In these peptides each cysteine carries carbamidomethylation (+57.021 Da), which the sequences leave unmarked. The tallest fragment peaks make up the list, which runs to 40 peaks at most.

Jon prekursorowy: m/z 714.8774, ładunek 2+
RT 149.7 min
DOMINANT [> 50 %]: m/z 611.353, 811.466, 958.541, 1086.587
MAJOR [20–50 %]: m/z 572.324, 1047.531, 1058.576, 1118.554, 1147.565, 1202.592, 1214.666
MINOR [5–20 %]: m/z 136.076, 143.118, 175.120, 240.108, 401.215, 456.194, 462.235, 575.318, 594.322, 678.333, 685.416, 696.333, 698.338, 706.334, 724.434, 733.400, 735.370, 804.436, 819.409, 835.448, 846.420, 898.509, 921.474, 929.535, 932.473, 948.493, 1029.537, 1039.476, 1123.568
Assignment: DVQQFSLPLPER
Certainty: firm, 99%
Molecular formula: C64H101N17O20 | Theoretical neutral mass: 1427.7409 Da | Bond coverage: 8 of 11 | Protein's organism: Toxoplasma gondii | Precursor neutral mass: 1427.740 Da | Residues whose order the peaks leave open: D1-V2, P8-L9, P10-E11
Ion assignments:
- y_8, 958.541
- y_9, 1086.587
- y_5, 611.353
- y_7, 811.466
- y_10, 1214.666
- y_3, 401.215
- y_6, 724.434
- y_1, 175.120
- y_5-17, 594.322

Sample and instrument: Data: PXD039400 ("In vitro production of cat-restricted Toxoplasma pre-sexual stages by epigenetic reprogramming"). The study covers Homo sapiens and Toxoplasma gondii RH. Conditions of this sample: strain: RH AP2XII-1 mAID / AP2XI-2 mAID; material: infected human foreskin fibroblast cells; genotype: AP2XII-1 and AP2XI-2 conditional double knockdown (auxin-inducible degron); treatment: indole-3-acetic acid (AP2 depletion); time: 48 h; medium: DMEM with 10% fetal bovine serum. Digestion enzyme: trypsin. The measurements were made on Q Exactive HF.